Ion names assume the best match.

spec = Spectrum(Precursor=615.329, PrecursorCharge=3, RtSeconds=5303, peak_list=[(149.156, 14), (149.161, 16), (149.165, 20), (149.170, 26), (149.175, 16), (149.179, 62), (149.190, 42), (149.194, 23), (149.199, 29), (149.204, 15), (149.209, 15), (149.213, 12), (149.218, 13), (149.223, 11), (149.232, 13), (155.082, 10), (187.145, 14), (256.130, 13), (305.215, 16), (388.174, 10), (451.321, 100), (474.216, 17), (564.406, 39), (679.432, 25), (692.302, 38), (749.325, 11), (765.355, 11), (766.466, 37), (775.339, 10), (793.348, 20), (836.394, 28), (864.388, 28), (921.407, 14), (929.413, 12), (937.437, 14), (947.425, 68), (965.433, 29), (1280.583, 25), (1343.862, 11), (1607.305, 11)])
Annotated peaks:
| m/z | ion |
|---|---|
| 305.22 | cleaved tag |
| 388.17 | b6-H2O^2 |
| 451.32 | y1 |
| 474.22 | b8-H2O^2 |
| 564.41 | y2 |
| 679.43 | y3 |
| 692.30 | b5 |
| 765.36 | a6 |
| 766.47 | y4 |
| 775.34 | b6-H2O |
| 793.35 | b6 |
| 836.39 | a7 |
| 864.39 | b7 |
| 937.44 | a8 |
| 947.43 | b8-H2O |
| 965.43 | b8 |
| 1280.58 | b11 |
Candidate: QRDYETATLSDIK(tmtpro)
P(correct): 99%
Molecular formula: C73[13C]7H131N19[15N]2O28 | Organism: Mus musculus | Stretches of unproven order: Q1-E5

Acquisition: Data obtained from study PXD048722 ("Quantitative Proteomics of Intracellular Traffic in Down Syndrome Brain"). The sample comes from Mus musculus. Sample conditions: strain: Ts65Dn x B6C3F1 offspring; material: cerebral cortex synaptic fraction; extract: Triton-insoluble synaptic fraction. Peptides were generated by digestion with trypsin. The instrument in this experiment was Orbitrap Fusion.